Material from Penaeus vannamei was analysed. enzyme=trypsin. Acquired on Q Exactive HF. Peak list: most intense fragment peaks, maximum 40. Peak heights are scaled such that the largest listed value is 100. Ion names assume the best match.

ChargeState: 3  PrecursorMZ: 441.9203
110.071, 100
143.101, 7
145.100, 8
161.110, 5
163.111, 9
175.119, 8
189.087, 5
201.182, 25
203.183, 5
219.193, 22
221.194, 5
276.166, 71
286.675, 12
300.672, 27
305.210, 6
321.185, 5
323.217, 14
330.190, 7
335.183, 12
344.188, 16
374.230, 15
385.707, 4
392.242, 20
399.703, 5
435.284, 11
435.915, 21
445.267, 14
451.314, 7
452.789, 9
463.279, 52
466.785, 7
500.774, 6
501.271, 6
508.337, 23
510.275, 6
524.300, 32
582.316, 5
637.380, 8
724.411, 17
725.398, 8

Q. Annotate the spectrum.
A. [(451.314, "y1 +K[iTRAQ8plex]"), (508.337, "y2 +G"), (637.380, "y3 +E"), (724.411, "y4 +S"), (392.242, "b1 +[iTRAQ8plex]-S"), (463.279, "b2 +A"), (300.672, "b3²⁺ +H"), (344.188, "b4²⁺ +S"), (445.267, "b2-H2O"), (335.183, "b4-H2O²⁺"), (399.703, "b5-H2O²⁺"), (435.284, "a2"), (435.915, "precursor-H2O³⁺"), (110.071, "imm. H"), (305.210, "whole tag")]

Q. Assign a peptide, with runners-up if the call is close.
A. [iTRAQ8plex]-SAHSEGK[iTRAQ8plex]
Est. probability: 0.99

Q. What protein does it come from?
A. T-complex protein 1 subunit theta (C7M84_009137, A0A3R7QPD2), residues 469 to 475.

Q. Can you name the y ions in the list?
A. y1, y2, y3 and y4.